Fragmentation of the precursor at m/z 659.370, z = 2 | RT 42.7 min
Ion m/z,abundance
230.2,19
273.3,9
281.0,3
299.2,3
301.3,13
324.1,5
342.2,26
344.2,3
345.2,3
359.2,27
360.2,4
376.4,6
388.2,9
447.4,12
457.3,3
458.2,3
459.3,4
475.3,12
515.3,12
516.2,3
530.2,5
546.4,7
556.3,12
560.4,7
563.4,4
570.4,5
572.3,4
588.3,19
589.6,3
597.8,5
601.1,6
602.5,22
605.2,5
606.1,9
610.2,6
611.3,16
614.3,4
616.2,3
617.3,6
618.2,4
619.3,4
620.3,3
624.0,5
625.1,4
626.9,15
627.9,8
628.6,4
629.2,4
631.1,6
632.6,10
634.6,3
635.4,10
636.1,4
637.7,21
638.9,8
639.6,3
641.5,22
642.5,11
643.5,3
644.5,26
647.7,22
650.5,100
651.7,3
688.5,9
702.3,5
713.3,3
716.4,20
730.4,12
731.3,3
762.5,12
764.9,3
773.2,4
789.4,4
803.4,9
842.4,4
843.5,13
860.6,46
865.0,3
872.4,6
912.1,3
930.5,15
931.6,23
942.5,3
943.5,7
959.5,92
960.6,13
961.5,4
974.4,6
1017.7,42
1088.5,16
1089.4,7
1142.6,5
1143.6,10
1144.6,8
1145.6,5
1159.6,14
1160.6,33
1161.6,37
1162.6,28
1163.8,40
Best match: (tmt)-ASQSISGVPSR (fairly confident, 95%)
Molecular formula: C52[13C]4H97N16[15N]O19
Backbone bonds with an ion: 7 of 10
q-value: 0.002
Observed mass: 1316.725 Da
Residues the ladder does not order: Q3-I5, P9-S10
Matched peaks: 273.3 (a1+), 301.3 (b1+), 342.2 (y3-NH3+), 359.2 (y3+), 388.2 (b2+), 458.2 (y4+), 515.3 (y5+), 602.5 (y6+), 650.5 (precursor-H2O++), 716.4 (b5+), 803.4 (b6+), 842.4 (b7-H2O+), 843.5 (b7-NH3+), 860.6 (b7+), 930.5 (y9+), 942.5 (b8-NH3+), 959.5 (b8+), 960.6 (b8+ 13C), 1017.7 (y10+), 1143.6 (b10+), 1144.6 (b10+ 13C)

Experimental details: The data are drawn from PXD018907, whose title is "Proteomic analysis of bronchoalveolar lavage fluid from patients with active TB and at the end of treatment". Sample from Homo sapiens. Conditions of this sample: material: bronchoalveolar lavage fluid supernatant; mixed groups: active TB pretreatment and end of treatment in one TMT set; extract: albumin and IgG depleted, C18 StageTip fractionated peptides; fraction: fraction 4. The sample was digested using trypsin. Instrument: Orbitrap Fusion Lumos; fragmentation: CID. Expect fragment mass errors of up to 0.5 m/z.